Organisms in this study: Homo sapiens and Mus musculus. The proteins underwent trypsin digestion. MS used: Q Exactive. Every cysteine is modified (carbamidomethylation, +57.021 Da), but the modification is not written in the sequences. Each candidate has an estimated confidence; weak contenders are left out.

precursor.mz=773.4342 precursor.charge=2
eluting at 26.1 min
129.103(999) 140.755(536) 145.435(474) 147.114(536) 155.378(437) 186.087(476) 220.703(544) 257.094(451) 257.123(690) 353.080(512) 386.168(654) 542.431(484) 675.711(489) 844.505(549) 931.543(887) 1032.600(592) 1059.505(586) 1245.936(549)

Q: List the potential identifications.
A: ANAEKTSGSNVKIVK
Conf.: high, 99%

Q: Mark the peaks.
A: y(1)-H2O (129.103), y(9) (931.543), b(3) (257.123), b(4) (386.168), y(10) (1032.600), b(11) (1059.505), y(1) (147.114), b(2) (186.087)